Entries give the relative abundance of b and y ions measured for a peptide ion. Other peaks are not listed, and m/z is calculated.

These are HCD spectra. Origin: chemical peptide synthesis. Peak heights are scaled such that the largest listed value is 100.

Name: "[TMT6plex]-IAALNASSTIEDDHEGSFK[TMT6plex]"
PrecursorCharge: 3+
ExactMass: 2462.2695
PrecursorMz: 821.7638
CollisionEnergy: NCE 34
productMz: [343.254, 376.276, 414.291, 467.253, 485.328, 523.344, 524.767, 582.280, 598.413, 610.376, 646.801, 667.398, 703.344, 712.456, 753.867, 783.493, 796.440, 834.426, 840.899, 870.525, 876.418, 898.947, 927.458, 933.499, 957.557, 970.974, 989.981, 1025.500, 1044.508, 1048.526, 1058.604, 1061.019, 1163.553, 1171.688, 1292.596, 1300.731, 1405.680, 1415.758, 1506.727, 1530.785, 1593.759, 1680.791]
intensity: [25, 27, 17, 47, 25, 17, 19, 13, 23, 16, 12, 100, 9, 23, 6, 19, 59, 24, 4, 15, 4, 23, 7, 17, 8, 3, 4, 3, 1, 9, 12, 7, 13, 5, 16, 6, 3, 7, 2, 16, 2, 1]
ion: ["b1", "y1", "b2", "y6++", "b3", "y2", "y7++", "y8++", "b4", "y3", "y9++", "y4", "y10++", "b5", "y11++", "b6", "y5", "b14++", "y13++", "b7", "y14++", "b15++", "b16++", "y6", "b8", "b17++", "y16++", "y17++", "b18++", "y7", "b9", "y18++", "y8", "b10", "y9", "b11", "y10", "b12", "y11", "b13", "y12", "y13"]

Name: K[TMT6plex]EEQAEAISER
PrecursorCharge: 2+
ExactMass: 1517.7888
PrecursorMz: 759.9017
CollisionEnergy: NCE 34
productMz: [175.119, 391.194, 408.227, 472.748, 487.308, 508.267, 575.315, 616.350, 815.446, 903.453, 944.489, 1015.526, 1032.496, 1128.610, 1344.684]
intensity: [100, 15, 27, 21, 38, 45, 72, 36, 22, 33, 47, 33, 45, 22, 19]
ion: ["y1", "y3", "b5++", "b6++", "b2", "b7++", "y5", "b3", "b5", "y8", "b6", "b7", "y9", "b8", "b10"]

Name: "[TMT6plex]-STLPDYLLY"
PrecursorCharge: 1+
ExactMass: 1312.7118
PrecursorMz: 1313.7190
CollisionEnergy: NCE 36
productMz: [295.165, 317.202, 418.250, 531.334, 628.387, 743.414, 906.477, 1019.561, 1132.645]
intensity: [1, 26, 92, 63, 2, 100, 30, 14, 2]
ion: ["y2", "b1", "b2", "b3", "b4", "b5", "b6", "b7", "b8"]

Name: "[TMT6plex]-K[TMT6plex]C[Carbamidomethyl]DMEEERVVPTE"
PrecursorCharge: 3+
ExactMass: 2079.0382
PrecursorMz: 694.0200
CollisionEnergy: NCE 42
productMz: [148.060, 249.108, 294.218, 346.161, 374.233, 431.746, 445.229, 497.267, 544.298, 561.788, 587.428, 626.309, 690.831, 700.399, 768.881, 829.441, 862.486, 958.484, 1087.527, 1122.569, 1218.567, 1380.654, 1493.625]
intensity: [13, 32, 7, 32, 4, 100, 4, 16, 4, 35, 8, 34, 31, 16, 9, 16, 8, 6, 3, 2, 20, 4, 4]
ion: ["y1", "y2", "b1++", "y3", "b2++", "b3++", "y4", "b4++", "y5", "b5++", "b1", "b6++", "b7++", "y6", "b8++", "y7", "b3", "y8", "y9", "b5", "y10", "b7", "y12"]

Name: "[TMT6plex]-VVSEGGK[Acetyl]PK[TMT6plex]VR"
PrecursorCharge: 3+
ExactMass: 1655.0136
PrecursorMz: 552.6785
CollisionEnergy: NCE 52
productMz: [175.119, 274.187, 329.239, 364.753, 428.307, 449.805, 478.316, 506.827, 515.339, 614.864, 644.382, 664.398, 701.403, 728.498, 758.425, 928.530, 1012.646, 1141.689, 1228.721, 1327.790]
intensity: [88, 10, 100, 10, 45, 2, 2, 4, 22, 4, 13, 2, 11, 13, 9, 5, 7, 3, 7, 3]
ion: ["y1", "y2", "b1", "y4++", "b2", "y5++", "y6++", "y7++", "b3", "y9++", "b4", "y10++", "b5", "y4", "b6", "b7", "y7", "y8", "y9", "y10"]

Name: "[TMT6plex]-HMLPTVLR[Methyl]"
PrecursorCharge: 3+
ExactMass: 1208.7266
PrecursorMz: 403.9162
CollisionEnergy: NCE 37
productMz: [184.118, 189.135, 249.638, 300.197, 302.219, 367.229, 401.287, 498.270, 502.335, 599.388, 611.354]
intensity: [5, 21, 2, 5, 6, 100, 11, 43, 25, 36, 5]
ion: ["b1++", "y1", "b2++", "y5++", "y2", "b1", "y3", "b2", "y4", "y5", "b3"]

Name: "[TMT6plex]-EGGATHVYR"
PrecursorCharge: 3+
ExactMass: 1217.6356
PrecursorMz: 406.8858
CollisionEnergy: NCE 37
productMz: [175.119, 287.658, 338.182, 359.213, 416.234, 437.251, 473.256, 544.293, 574.310, 645.341, 746.394, 860.437]
intensity: [100, 12, 29, 6, 7, 52, 32, 33, 16, 19, 5, 7]
ion: ["y1", "y4++", "y2", "b1", "b2", "y3", "b3", "b4", "y4", "b5", "y6", "y8"]

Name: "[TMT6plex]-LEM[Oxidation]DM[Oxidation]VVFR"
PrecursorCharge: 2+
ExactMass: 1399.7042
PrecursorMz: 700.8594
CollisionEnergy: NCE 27
productMz: [175.119, 343.254, 472.297, 667.360, 734.359]
intensity: [67, 67, 33, 100, 100]
ion: ["y1", "b1", "b2", "y5", "b4"]

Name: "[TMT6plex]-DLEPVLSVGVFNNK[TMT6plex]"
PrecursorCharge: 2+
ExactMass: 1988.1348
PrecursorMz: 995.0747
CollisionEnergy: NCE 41
productMz: [345.197, 376.276, 458.281, 490.319, 587.324, 604.362, 684.377, 751.430, 783.445, 850.498, 896.529, 907.520, 983.561, 1006.588, 1082.630, 1093.620, 1139.651, 1206.704, 1238.719, 1385.788, 1402.826]
intensity: [100, 20, 48, 16, 89, 19, 24, 22, 25, 5, 12, 17, 8, 5, 2, 9, 5, 4, 2, 2, 4]
ion: ["b1", "y1", "b2", "y2", "b3", "y3", "b4", "y4", "b5", "y5", "b6", "y6", "b7", "y7", "b8", "y8", "b9", "y9", "b10", "b11", "y11"]

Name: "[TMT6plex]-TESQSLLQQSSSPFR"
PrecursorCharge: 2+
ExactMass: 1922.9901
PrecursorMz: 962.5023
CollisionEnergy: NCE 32
productMz: [175.119, 322.187, 331.218, 419.240, 460.260, 506.272, 547.292, 593.304, 675.351, 680.336, 762.383, 808.395, 875.467, 936.453, 988.551, 1049.537, 1116.610, 1162.621, 1244.668, 1249.654, 1331.700, 1377.712, 1418.732, 1464.744, 1505.765, 1593.787]
intensity: [50, 3, 61, 43, 100, 27, 44, 21, 56, 39, 72, 41, 88, 61, 87, 52, 47, 28, 23, 56, 12, 22, 12, 58, 16, 32]
ion: ["y1", "y2", "b1", "y3", "b2", "y4", "b3", "y5", "b4", "y6", "b5", "y7", "b6", "y8", "b7", "y9", "b8", "y10", "b9", "y11", "b10", "y12", "b11", "y13", "b12", "y14"]

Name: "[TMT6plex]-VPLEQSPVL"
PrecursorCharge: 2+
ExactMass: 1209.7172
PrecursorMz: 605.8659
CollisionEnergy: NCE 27
productMz: [231.170, 328.223, 329.239, 415.255, 539.375, 543.314, 668.418, 796.477, 882.493, 883.509, 1079.630]
intensity: [4, 63, 17, 14, 10, 1, 20, 27, 6, 100, 4]
ion: ["y2", "y3", "b1", "y4", "b3", "y5", "b4", "b5", "y8", "b6", "b8"]

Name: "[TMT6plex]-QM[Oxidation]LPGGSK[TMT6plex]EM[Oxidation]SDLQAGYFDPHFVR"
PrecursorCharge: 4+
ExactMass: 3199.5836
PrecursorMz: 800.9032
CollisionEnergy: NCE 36
productMz: [120.081, 175.119, 274.187, 279.661, 328.187, 358.229, 385.701, 421.256, 459.235, 505.264, 540.767, 558.315, 569.277, 618.348, 637.371, 655.367, 701.892, 770.394, 772.422, 775.410, 818.926, 829.444, 876.439, 916.476, 917.463, 932.981, 997.010, 1032.529, 1061.040, 1080.526, 1137.548, 1208.585, 1336.643]
intensity: [8, 9, 3, 9, 18, 9, 1, 11, 2, 19, 2, 7, 2, 22, 9, 100, 9, 10, 5, 5, 2, 2, 25, 2, 11, 10, 5, 3, 3, 7, 19, 16, 3]
ion: ["imm. F", "y1", "y2", "y4++", "y5++", "b1", "y6++", "y3", "y7++", "b2", "y8++", "y4", "y9++", "b3", "b8++", "y5", "b9++", "y6", "b5", "b10++", "b11++", "b6", "b12++", "b7", "y7", "b13++", "b14++", "b15++", "b16++", "y8", "y9", "y10", "y11"]